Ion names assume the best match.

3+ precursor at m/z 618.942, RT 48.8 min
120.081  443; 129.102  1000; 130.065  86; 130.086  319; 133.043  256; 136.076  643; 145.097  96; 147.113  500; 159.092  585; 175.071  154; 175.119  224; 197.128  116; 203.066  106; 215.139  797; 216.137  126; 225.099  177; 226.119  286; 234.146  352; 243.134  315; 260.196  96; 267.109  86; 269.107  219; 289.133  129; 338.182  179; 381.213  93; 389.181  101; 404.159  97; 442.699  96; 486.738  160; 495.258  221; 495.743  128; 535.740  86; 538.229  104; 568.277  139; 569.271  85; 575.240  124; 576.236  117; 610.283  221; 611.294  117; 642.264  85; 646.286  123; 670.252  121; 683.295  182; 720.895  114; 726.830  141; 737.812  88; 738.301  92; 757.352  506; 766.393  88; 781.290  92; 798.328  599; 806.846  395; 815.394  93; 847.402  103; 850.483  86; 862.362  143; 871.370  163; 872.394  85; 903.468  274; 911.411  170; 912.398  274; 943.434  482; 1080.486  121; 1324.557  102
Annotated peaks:
147.113	y1 +K
234.146	y2 +S
381.213	y3 +F
495.258	y4 +N
610.283	y5 +D
757.352	y6 +F
943.434	y7 +W
1080.486	y8 +H
1324.557	y10 +DE
726.830	y11²⁺ +K
806.846	y12²⁺ +C(cam)
871.370	y13²⁺ +E
243.134	b2 +LE
646.286	b5 +C(cam)KD
737.812	b11²⁺
129.102	y1-H2O
130.086	y1-NH3
216.137	y2-H2O
798.328	y12-NH3²⁺
862.362	y13-H2O²⁺
215.139	a2
267.109	internal EH
289.133	internal C(cam)K
404.159	internal C(cam)KD
120.081	Imm-F
133.043	Imm-C(cam)
159.092	Imm-W
Best hit: LEC(cam)KDEHWFDNFSK (99%)
Monoisotopic mass: 1853.8043 Da
Intensity explained: 60%
Backbone bonds with an ion: 13 of 13
Protein: Sushi domain-containing protein (LOC127362481, A0A8P4GD71)
Protein's organism: Dicentrarchus labrax
Measured neutral mass: 1853.804 Da
Residues the ladder does not order: none

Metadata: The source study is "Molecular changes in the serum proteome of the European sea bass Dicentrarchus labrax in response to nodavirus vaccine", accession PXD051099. The specimen is from Dicentrarchus labrax. Proteins were proteolysed with trypsin. These spectra were measured on Orbitrap Exploris 480.